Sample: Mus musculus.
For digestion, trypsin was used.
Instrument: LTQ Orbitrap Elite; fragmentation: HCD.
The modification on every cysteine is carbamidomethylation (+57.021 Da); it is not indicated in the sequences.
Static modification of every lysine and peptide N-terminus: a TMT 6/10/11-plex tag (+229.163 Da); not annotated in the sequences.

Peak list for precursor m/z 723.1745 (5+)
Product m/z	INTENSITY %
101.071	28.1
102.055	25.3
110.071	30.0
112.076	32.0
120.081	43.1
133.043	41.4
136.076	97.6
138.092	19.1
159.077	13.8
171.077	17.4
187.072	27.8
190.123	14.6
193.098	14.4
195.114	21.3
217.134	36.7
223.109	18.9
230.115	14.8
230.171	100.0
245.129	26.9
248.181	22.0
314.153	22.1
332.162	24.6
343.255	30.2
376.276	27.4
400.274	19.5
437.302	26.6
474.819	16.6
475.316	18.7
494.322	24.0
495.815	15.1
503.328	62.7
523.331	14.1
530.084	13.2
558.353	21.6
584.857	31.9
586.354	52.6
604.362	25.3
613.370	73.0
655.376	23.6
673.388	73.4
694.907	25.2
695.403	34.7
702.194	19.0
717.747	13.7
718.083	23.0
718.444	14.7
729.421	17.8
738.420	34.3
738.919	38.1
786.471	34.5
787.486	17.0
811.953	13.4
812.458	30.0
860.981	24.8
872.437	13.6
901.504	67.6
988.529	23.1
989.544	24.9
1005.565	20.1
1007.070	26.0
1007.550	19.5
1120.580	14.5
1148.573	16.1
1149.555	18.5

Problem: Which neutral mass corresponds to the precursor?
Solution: Using (m/z − 1.00728) × 5, the mass is 3610.836 Da.

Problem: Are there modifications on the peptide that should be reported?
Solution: None to report.

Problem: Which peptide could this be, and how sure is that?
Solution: IGWSLDSCSTQLGEEPFSYGYGGTGKK, 99%

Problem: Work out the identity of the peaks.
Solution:
101.071: immonium Q
102.055: immonium E
120.081: immonium F
133.043: immonium C(cam)
136.076: immonium Y
159.077: int. GT
187.072: int. GE
217.134: int. PF-CO
230.115: int. TQ
230.171: cleaved tag
245.129: int. PF
314.153: int. PFS-H2O
332.162: int. PFS
343.255: b(1)
376.276: y(1)
400.274: b(2)
437.302: y(4)-H2O(2+)
474.819: y(5)(2+)
475.316: y(5)(2+) iso1
494.322: y(6)-H2O(2+)
503.328: y(6)(2+)
558.353: a(3)
584.857: y(7)(2+)
586.354: b(3)
604.362: y(8)-H2O(2+)
613.370: y(8)(2+)
655.376: b(4)-H2O
673.388: b(4)
694.907: y(9)(2+)
695.403: y(9)(2+) iso1
729.421: y(10)-H2O(2+)
738.420: y(10)(2+)
738.919: y(10)(2+) iso1
786.471: b(5)
811.953: y(11)(2+)
901.504: b(6)
988.529: b(7)
1148.573: b(8)

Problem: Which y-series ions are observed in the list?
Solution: y1, y5, y6, y7, y8, y9, y10 and y11.